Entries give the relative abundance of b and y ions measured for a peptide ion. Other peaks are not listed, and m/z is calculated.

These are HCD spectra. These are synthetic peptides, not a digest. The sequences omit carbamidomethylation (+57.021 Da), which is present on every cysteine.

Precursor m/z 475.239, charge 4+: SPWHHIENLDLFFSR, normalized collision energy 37
175.119 : 290 y1
185.092 : 90 b2
205.113 : 30 y3 2+
262.151 : 360 y2
278.648 : 40 y4 2+
323.148 : 40 b5 2+
371.171 : 20 b3
379.690 : 20 b6 2+
409.219 : 999 y3
444.212 : 160 b7 2+
501.233 : 460 b8 2+
508.230 : 50 b4
556.288 : 420 y4
557.775 : 90 b9 2+
615.289 : 200 b10 2+
645.289 : 150 b5
669.372 : 90 y5
758.373 : 110 b6
887.416 : 70 b7
1001.459 : 60 b8
1114.543 : 20 b9
1229.570 : 70 b10

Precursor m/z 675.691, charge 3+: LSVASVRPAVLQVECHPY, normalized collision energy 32
201.123 : 559 b2
279.134 : 889 y2
300.192 : 90 b3
371.229 : 70 b4
416.193 : 150 y3
441.264 : 40 b9 2+
490.798 : 30 b10 2+
576.224 : 200 y4
705.266 : 220 y5
713.430 : 40 b7
734.872 : 70 y12 2+
784.406 : 140 y13 2+
804.334 : 360 y6
827.922 : 500 y14 2+
863.441 : 999 y15 2+
881.520 : 70 b9
912.975 : 599 y16 2+
932.393 : 110 y7
956.491 : 549 y17 2+
980.589 : 340 b10
1045.477 : 80 y8
1093.673 : 130 b11
1221.731 : 60 b12
1312.635 : 110 y11

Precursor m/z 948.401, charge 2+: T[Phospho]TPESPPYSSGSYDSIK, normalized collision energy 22
147.113 : 20 y1
347.229 : 30 y3
462.256 : 20 y4
596.196 : 30 b5
650.806 : 250 y12 2+
694.322 : 40 y13 2+
712.351 : 30 y6
769.373 : 30 y7
807.370 : 999 y15 2+
856.405 : 50 y8
857.894 : 100 y16 2+
943.437 : 60 y9
1106.500 : 20 y10
1203.553 : 30 y11
1300.606 : 400 y12
1387.638 : 80 y13
1516.680 : 20 y14
1613.733 : 30 y15

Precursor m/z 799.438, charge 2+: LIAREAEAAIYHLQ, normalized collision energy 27
147.076 : 30 y1
227.175 : 10 b2
260.160 : 100 y2
397.219 : 260 y3
463.259 : 60 b9 2+
519.801 : 60 b10 2+
560.283 : 170 y4
583.356 : 10 b5
601.332 : 40 b11 2+
669.862 : 999 b12 2+
673.367 : 50 y5
686.354 : 20 y12 2+
726.404 : 729 b13 2+
744.404 : 30 y6
783.436 : 50 b7
815.441 : 30 y7
854.473 : 30 b8
925.510 : 120 b9
1015.521 : 10 y9
1038.594 : 280 b10
1144.563 : 10 y10
1201.658 : 500 b11
1338.716 : 60 b12

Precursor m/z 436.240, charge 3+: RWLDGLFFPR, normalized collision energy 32
175.119 : 330 y1
210.124 : 50 y3 2+
272.172 : 539 y2
283.658 : 40 y4 2+
343.188 : 30 b2
419.240 : 569 y3
456.272 : 80 b3
566.309 : 999 y4
571.299 : 330 b4
628.320 : 929 b5
679.393 : 20 y5
736.414 : 40 y6
741.404 : 300 b6
851.441 : 10 y7
888.473 : 40 b7